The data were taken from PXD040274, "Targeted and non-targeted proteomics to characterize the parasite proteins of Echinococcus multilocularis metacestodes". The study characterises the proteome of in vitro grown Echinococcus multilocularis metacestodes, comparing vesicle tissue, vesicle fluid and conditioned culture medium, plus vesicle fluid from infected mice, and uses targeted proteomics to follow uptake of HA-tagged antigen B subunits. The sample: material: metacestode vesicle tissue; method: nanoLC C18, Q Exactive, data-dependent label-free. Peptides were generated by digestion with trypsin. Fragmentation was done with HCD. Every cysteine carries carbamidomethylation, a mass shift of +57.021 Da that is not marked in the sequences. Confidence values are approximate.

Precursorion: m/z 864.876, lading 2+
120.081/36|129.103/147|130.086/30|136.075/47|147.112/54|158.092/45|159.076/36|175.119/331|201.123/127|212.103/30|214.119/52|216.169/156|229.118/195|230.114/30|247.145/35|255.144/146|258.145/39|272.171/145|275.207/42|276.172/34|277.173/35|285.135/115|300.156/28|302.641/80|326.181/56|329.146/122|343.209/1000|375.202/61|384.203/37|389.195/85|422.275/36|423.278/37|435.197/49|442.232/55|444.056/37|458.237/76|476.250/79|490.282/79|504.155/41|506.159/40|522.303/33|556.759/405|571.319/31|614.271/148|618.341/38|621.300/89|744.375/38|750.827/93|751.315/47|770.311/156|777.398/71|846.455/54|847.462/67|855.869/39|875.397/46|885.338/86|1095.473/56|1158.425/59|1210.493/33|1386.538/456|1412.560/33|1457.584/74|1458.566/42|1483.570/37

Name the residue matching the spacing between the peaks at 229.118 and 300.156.
The match is alanine (A): gap 71.038, residue mass 71.037.

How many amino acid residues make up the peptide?
It contains 15 residues.

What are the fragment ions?
y1 (175.119), y2 (272.171), y3 (343.209), y4 (458.237), y5 (621.300), y6 (777.398), y9++ (556.759), y10++ (614.271), y13++ (750.827), b2 (229.118), b3 (300.156), b12 (1386.538), b13 (1457.584), y1-NH3 (158.092), y2-NH3 (255.144), y3-NH3 (326.181), y7-NH3 (875.397), y9-NH3 (1095.473), y12-NH3 (1412.560), a2 (201.123), prec-H2O++ (855.869), int AS (159.076), int YDR (435.197), imm(Y) (136.075)

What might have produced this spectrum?
VEASDDGYDRYDAPR
Conf.: 99%

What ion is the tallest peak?
For m/z 343.209, the assignment is y3: the last 3 residues (APR), charge 1+.

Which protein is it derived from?
Heterolocus tagous nuclear ribonucleoprotein (EmuJ_000083900, A0A087VXY3), residues 501 to 515.

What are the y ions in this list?
y1, y2, y3, y4, y5, y6, y9, y10 and y13.

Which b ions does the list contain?
b2, b3, b12 and b13.